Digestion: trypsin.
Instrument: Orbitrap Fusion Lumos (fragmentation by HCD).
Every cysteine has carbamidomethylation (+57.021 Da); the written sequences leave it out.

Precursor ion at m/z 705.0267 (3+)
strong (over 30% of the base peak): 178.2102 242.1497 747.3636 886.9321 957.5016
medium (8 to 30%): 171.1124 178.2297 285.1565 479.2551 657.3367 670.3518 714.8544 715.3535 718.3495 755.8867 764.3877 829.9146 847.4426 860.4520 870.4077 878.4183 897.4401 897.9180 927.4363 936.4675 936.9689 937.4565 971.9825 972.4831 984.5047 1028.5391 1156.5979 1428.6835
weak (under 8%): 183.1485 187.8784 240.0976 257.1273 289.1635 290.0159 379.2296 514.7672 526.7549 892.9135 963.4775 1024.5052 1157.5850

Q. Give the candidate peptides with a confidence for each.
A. GLAVNMVDSK[+114.0429]HSMNILNR
Assignment confidence: 99%

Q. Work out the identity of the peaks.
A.
b2 171.11
b3 242.15
int AVN 285.16
y2 289.16
y10(2+) 657.34
y11(2+) 714.85
y11(2+) 13C 715.35
y12-NH3(2+) 755.89
y12(2+) 764.39
y13(2+) 829.91
y7 847.44
b9-NH3 870.41
y14-NH3(2+) 878.42
y14(2+) 886.93
y15(2+) 936.47
y15(2+) 13C 936.97
y16-NH3(2+) 963.48
y16(2+) 971.98
y16(2+) 13C 972.48
y8 984.50
y17(2+) 1028.54
y11 1428.68

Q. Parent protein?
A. ATP-dependent RNA helicase DDX19A (DDX19A, Q9NUU7), residues 436 to 453; number of other genes with the same peptide: 1.

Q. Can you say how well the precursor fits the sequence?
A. The calculated m/z is 705.0262, so the error is +0.7 ppm.

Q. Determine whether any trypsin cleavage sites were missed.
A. Zero.

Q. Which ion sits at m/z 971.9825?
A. m/z 971.9825 corresponds to y16(2+), i.e. the last 16 residues (AVNMVDSKHSMNILNR), charge 2+.